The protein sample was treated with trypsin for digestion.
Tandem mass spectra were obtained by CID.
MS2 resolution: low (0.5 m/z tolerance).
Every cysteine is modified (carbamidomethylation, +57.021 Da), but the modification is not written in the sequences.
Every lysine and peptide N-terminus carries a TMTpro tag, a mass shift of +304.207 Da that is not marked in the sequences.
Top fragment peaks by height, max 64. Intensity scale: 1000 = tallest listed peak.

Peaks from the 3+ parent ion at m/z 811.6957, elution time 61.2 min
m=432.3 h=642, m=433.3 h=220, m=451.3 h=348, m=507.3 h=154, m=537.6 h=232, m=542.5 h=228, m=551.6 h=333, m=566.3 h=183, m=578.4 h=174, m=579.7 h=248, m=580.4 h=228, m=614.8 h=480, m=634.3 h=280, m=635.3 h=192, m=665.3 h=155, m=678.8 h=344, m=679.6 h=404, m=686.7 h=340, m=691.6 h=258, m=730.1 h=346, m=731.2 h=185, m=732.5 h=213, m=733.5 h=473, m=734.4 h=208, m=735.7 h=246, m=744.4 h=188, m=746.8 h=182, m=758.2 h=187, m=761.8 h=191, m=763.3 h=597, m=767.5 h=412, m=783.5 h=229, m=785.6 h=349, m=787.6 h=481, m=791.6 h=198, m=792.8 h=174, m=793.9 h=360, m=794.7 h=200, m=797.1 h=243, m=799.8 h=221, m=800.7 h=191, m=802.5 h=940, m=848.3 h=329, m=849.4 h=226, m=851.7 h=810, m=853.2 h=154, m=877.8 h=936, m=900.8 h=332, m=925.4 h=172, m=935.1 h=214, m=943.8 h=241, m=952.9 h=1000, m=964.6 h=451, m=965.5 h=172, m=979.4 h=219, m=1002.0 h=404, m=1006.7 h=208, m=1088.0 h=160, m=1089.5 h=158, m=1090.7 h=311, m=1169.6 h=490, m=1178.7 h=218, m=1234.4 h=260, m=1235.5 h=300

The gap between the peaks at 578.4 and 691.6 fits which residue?
The spacing of 113.2 matches leucine or isoleucine (L/I), whose residue mass is 113.1.

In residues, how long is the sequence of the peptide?
Its length is 19 residues.

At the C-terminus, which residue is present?
R, arginine.

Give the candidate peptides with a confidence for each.
ICIGESHGS[+79.9663]EMDVSDLGSR (high)

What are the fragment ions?
432.3  y4
433.3  y4 iso1
551.6  b7(2+)
578.4  b2
634.3  y6
678.8  b10-H3PO4(2+)
691.6  b3
730.1  y14-H3PO4(2+)
733.5  y7
734.4  y7 iso1
744.4  b11-H3PO4(2+)
851.7  b13-H3PO4(2+)
900.8  b13(2+)
935.1  b14-H2O(2+)
943.8  b14(2+)
964.6  b6
965.5  b6 iso1
979.4  y9

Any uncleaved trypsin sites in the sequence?
No, none.

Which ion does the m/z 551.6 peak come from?
The ion at m/z 551.6 is b7(2+), corresponding to the first 7 residues (ICIGESH), charge 2+.